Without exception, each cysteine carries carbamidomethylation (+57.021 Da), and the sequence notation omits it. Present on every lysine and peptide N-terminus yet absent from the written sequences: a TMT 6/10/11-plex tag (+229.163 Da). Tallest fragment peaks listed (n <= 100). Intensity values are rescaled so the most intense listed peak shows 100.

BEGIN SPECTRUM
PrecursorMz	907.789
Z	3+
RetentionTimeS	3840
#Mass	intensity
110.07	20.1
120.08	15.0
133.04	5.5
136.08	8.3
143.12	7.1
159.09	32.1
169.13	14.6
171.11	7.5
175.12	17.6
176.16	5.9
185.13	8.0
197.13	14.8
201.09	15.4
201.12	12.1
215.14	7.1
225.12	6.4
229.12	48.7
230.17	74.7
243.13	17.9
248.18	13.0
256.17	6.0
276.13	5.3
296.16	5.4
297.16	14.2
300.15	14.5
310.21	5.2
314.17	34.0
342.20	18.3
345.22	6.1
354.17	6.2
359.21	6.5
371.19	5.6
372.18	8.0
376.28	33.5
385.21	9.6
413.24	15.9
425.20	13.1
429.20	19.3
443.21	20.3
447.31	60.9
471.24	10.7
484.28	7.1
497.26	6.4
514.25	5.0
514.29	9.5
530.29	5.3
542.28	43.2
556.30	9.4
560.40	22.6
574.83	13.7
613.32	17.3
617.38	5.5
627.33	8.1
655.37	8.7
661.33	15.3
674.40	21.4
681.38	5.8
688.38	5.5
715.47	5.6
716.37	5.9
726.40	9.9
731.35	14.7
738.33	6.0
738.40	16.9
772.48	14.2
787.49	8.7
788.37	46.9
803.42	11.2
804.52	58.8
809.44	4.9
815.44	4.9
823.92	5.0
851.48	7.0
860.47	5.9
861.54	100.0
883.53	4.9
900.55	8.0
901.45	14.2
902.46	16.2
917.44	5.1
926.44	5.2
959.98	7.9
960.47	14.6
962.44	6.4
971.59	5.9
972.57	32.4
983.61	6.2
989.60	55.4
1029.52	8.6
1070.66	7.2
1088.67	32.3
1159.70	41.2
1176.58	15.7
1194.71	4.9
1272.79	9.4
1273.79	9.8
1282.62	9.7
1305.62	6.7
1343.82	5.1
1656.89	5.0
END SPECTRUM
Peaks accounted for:
- imm W, 159.09
- y1, 175.12
- cleaved tag, 230.17
- b1, 359.21
- y6, 661.33
- b4, 688.38
- b5, 803.42
- b12^2, 823.92
- y15^2, 902.46
- y16^2, 959.98
- y16^2 isotope, 960.47
- y8, 962.44
Best candidate: EVMVDDRLVTMQIWDTAGQER (confidence 0.90)
PTMs: only the fixed ones
Monoisotopic mass: 2720.3465 Da
Backbone bonds with an ion: 8 of 20
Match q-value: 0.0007
Source protein: Ras-related protein Rab-7a (Rab7a, P51150)
Position in protein: 49-69
Neutral mass: 2720.345 Da

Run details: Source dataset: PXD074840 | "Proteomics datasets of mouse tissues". The sample under study is from Mus musculus. Tissue-resolved proteome and N-glycoproteome atlas of adult male and female C57BL/6N mice across many tissues. Each tissue was analysed as a TMT 11-plex set of five males and five females plus a pooled reference. Conditions of this sample: strain: C57BL/6N; sex: male and female mixed in TMT set. Digestion was done with trypsin. Instrument: Orbitrap Exploris 240; fragmentation: HCD.